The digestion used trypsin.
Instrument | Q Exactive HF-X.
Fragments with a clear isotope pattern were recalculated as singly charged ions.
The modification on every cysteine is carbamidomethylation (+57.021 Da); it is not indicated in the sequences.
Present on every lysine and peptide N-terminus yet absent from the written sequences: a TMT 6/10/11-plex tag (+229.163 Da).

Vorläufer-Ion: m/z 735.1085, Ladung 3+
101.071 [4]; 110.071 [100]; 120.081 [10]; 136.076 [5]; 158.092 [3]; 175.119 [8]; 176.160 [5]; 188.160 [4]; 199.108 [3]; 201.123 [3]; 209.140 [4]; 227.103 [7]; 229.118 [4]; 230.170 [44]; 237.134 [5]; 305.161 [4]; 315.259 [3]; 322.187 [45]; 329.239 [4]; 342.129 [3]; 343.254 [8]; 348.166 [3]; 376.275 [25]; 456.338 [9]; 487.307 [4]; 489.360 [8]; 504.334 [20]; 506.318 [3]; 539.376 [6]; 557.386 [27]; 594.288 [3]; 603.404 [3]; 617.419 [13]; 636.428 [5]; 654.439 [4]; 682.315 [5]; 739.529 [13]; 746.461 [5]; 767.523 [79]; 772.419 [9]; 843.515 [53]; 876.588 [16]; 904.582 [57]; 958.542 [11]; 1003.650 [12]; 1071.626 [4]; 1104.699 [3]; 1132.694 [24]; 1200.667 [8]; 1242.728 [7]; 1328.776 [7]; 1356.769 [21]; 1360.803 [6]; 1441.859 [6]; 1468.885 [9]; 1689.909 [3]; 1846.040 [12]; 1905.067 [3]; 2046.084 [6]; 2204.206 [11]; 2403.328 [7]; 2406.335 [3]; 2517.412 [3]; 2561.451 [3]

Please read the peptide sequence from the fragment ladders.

The precursor appears at m/z 735.1085 with charge 3+; its neutral mass is 2202.304 Da.

Reading the y ions from the C-terminus, with water plus a proton (19.018) as the start:
y1 376.275: +357.257 = K(+229.16)
y2 504.334: +128.059 = Q
y3 617.419: +113.085 = L/I
y4 746.461: +129.042 = E
y5 843.515: +97.054 = P
y6 958.542: +115.027 = D
y7 1071.626: +113.084 = L/I
y8 1200.667: +129.041 = E
Gap between the last y ion and the whole peptide (MH+): 1002.64 = residues left unassigned

b series, N-terminal residue first, counted from a proton (1.007):
b1 343.254: +342.247 = L/I with the terminal +229.16
b2 456.338: +113.084 = L/I
b3 557.386: +101.048 = T
b4 654.439: +97.053 = P
b5 767.523: +113.084 = L/I
b6 904.582: +137.059 = H
b7 1003.650: +99.068 = V
b8 1132.694: +129.044 = E
b10 1360.803: +228.109 = a gap consistent with D + L/I, or E + V, or M + P

The peptide assignment is LLTPLHVEIDPEIQK, for which the calculated mass is 2202.303 Da. Caveat: nothing in these steps tells L from I.

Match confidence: near certain, 99%
Annotated peaks: immonium Q at 101.071, immonium H at 110.071, int. TP at 199.108, int. VE-CO at 201.123, int. HV-CO at 209.140, int. PE at 227.103, int. VE at 229.118, intact tag at 230.170, int. HV at 237.134, a1 at 315.259, int. DPE at 342.129, b1 at 343.254, y1 at 376.275, b2 at 456.338, y2-NH3 at 487.307, y2 at 504.334, b3-H2O at 539.376, b3 at 557.386, y3 at 617.419, b4-H2O at 636.428, b4 at 654.439, a5 at 739.529, y4 at 746.461, b5 at 767.523, y5 at 843.515, a6 at 876.588, b6 at 904.582, y6 at 958.542, b7 at 1003.650, y7 at 1071.626, a8 at 1104.699, b8 at 1132.694, y8 at 1200.667, b10 at 1360.803